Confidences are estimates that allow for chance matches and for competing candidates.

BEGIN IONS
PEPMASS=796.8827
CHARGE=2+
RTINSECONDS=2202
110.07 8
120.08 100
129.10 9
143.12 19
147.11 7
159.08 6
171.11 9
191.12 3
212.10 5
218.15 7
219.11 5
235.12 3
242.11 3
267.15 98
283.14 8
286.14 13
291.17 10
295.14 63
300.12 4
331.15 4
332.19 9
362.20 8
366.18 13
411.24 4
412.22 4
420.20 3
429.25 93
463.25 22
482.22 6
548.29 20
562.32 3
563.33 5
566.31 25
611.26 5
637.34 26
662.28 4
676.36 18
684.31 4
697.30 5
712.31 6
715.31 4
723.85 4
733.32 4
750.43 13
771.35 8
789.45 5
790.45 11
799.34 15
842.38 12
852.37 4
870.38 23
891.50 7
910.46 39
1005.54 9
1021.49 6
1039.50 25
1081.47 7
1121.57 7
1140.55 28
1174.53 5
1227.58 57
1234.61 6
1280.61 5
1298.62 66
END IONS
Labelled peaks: y1 (147.11); y2 (218.15); y3 (332.19); y4 (429.25); y5 (566.31); y6 (637.34); y7 (750.43); y8 (910.46); y9 (1039.50); y10 (1140.55); y11 (1227.58); y12 (1298.62); b2 (295.14); b3 (366.18); y1-H2O (129.10); y4-H2O (411.24); y4-NH3 (412.22); y9-H2O (1021.49); y12-H2O (1280.61); a2 (267.15); int AS (159.08); int FA-CO (191.12); int PN (212.10); int FA (219.11); int HP (235.12); int PNA (283.14); int AHPN (420.20); int C[Carbamidomethyl]IAH (482.22); immonium H (110.07); immonium F (120.08)
Candidates, best first:
1. FFASTEC[Carbamidomethyl]IAHPNAK, 99%
Modified residues: carbamidomethylation on C7
Precursor mass error: +3.5 ppm
Intensity explained: 72%
Bonds covered: 12 of 13
Precursor neutral mass: 1591.751 Da
Order taken from the database: none

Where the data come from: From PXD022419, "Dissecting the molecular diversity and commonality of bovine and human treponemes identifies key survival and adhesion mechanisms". Cleavage enzyme: trypsin. Analysis was carried out on Q Exactive.